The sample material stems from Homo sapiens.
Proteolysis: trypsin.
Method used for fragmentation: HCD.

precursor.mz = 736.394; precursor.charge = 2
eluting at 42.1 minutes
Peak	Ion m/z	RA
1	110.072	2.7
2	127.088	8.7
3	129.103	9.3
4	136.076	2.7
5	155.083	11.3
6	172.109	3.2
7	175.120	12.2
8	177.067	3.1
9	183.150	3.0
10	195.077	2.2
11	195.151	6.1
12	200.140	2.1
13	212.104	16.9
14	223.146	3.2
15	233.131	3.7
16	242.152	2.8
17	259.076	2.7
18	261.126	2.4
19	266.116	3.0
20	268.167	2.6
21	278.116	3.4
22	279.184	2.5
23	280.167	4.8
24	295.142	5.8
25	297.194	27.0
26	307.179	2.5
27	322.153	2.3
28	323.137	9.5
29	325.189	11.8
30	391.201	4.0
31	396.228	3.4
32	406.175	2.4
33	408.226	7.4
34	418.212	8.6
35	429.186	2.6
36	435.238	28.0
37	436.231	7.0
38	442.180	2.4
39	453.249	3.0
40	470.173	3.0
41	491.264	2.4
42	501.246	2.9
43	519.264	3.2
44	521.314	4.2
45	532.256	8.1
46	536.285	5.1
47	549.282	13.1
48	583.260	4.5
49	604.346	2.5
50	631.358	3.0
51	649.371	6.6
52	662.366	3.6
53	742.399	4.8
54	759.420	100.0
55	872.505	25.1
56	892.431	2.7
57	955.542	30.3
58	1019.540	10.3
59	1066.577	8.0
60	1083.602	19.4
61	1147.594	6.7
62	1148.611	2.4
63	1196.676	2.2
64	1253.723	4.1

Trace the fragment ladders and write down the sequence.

For the precursor at m/z 736.394 in charge state 2+, the neutral mass is 1470.773 Da.

y ladder, starting at 19.018 for water plus a proton, read from the C-terminus:
y1 175.120: +156.102 = R
y3 435.238: +260.118 = tentatively L/I + M(+15.99), or P + Y, order unknown
y4 549.282: +114.044 = N
y5 662.366: +113.084 = L/I
y6 759.420: +97.054 = P
y7 872.505: +113.085 = L/I
y8 1019.540: +147.035 = M(+15.99)
y9 1147.594: +128.054 = Q
Remaining mass between the last y ion and MH+: 324.19 = a stretch that the mass alone does not identify

b-ion ladder, read starting at the N-terminus, from a single proton (1.007):
b2 155.083: +154.076 = tentatively G + P, order unknown
b3 212.104: +57.021 = G
b4 325.189: +113.085 = L/I
b5 453.249: +128.060 = Q

Partial sequence: [154.076 Da]GLQM(ox)LPLN[260.118 Da]R. Mass does not tell L from I, so L stands for either.

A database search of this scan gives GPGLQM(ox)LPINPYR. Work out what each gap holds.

GP accounts for the 154.076 gap (calc. 154.074).
PY accounts for the 260.118 gap (calc. 260.116).
The peptide's calculated mass is 1470.765 Da.

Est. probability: 99%
Ions assigned: a2 = 127.088; imm(Y) = 136.076; b2 = 155.083; y1 = 175.120; b3 = 212.104; LQ internal = 242.152; M(ox)L internal = 261.126; PGL internal = 268.167; a4 = 297.194; b4-H2O = 307.179; b4 = 325.189; PGLQ internal = 396.228; y3-NH3 = 418.212; y3 = 435.238; b5 = 453.249; y4-NH3 = 532.256; b6-CH4SO = 536.285; y4 = 549.282; b6-NH3 = 583.260; b7-CH4SO = 649.371; y5 = 662.366; y6-NH3 = 742.399; y6 = 759.420; y7 = 872.505; y8-CH4SO = 955.542; y8 = 1019.540; y9-CH4SO = 1083.602; y9 = 1147.594